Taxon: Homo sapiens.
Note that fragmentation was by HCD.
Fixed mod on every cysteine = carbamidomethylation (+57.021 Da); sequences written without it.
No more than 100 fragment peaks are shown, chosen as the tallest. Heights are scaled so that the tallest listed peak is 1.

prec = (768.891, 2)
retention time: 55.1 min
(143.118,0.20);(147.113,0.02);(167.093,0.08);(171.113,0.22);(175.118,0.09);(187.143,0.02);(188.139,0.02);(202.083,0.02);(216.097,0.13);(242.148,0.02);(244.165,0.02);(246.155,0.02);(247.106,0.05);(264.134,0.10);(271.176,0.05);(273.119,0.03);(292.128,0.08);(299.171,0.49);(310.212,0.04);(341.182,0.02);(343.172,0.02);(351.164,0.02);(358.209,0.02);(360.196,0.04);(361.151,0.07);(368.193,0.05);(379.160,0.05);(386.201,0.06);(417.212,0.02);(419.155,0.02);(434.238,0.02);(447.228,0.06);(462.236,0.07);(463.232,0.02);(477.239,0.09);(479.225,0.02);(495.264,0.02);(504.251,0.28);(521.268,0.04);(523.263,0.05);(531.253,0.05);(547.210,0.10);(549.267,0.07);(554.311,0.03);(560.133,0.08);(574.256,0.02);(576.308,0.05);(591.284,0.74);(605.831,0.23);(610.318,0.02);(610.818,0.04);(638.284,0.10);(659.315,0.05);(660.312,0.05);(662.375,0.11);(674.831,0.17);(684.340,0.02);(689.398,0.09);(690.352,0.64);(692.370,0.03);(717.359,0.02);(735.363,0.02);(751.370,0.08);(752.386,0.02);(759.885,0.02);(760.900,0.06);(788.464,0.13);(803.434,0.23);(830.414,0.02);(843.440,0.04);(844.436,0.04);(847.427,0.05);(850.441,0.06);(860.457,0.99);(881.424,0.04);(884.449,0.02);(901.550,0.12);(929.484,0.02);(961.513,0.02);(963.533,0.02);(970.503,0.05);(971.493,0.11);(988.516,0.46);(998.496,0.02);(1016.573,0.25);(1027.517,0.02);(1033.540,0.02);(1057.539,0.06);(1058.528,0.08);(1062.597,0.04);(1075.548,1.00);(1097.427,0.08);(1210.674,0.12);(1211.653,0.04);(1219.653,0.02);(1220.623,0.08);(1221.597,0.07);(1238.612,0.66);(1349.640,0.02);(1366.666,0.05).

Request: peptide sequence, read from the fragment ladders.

The precursor at m/z 768.891, charge 2+, has a neutral mass of 1535.767 Da.

y series from the C-terminal end, starting value H2O + H+ (19.018):
y1 175.118: +156.100 = R
y2 246.155: +71.037 = A
y3 360.196: +114.041 = N
y4 447.228: +87.032 = S
y5 504.251: +57.023 = G
y6 591.284: +87.033 = S
y7 690.352: +99.068 = V
y8 803.434: +113.082 = L/I
y9 860.457: +57.023 = G
y10 988.516: +128.059 = Q
y11 1075.548: +87.032 = S
y12 1238.612: +163.064 = Y
y13 1366.666: +128.054 = Q
Beyond the last y ion, up to the whole peptide (MH+): 170.11 = a gap, perhaps A + V, or G + L/I

b series, N-terminal end first, starting from the mass of a proton (1.007):
b2 171.113: +170.106 = a gap, perhaps A + V, or G + L/I
b3 299.171: +128.058 = Q
b4 462.236: +163.065 = Y
b5 549.267: +87.031 = S
b? 847.427: +298.160 = a gap that this step does not resolve
b? 1033.540: +186.113 = a gap, perhaps S + V

These singly charged ions give only part of the sequence: <170.106>QYSQGLVSGSNAR. Leu and Ile weigh the same, so both are written L.

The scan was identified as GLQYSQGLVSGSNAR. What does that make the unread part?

170.106 Da is GL, whose residues add up to 170.106.
Whole peptide: calculated 1535.769 Da, measured 1535.767.

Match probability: 99%
Peak identities: {"y1": 175.118, "y2": 246.155, "y3": 360.196, "y4": 447.228, "y5": 504.251, "y6": 591.284, "y7": 690.352, "y8": 803.434, "y9": 860.457, "y10": 988.516, "y11": 1075.548, "y12": 1238.612, "y13": 1366.666, "b2": 171.113, "b3": 299.171, "b4": 462.236, "b5": 549.267, "b8": 847.427, "b10": 1033.540, "y3-NH3": 343.172, "y6-NH3": 574.256, "y9-NH3": 843.440, "y10-H2O": 970.503, "y10-NH3": 971.493, "y11-H2O": 1057.539, "y11-NH3": 1058.528, "y12-NH3": 1221.597, "y13-NH3": 1349.640, "y13-H2O++": 674.831, "b5-H2O": 531.253, "b6-H2O": 659.315, "a2": 143.118, "a3": 271.176, "a4": 434.238, "a5": 521.268, "prec-H2O++": 759.885, "int(SN)": 202.083, "int(SQ)": 216.097, "int(LQ)": 242.148, "int(QY-CO)": 264.134, "int(SQG)": 273.119, "int(QY)": 292.128, "int(QYS-H2O)": 361.151, "int(QYS)": 379.160, "int(SQGL)": 386.201}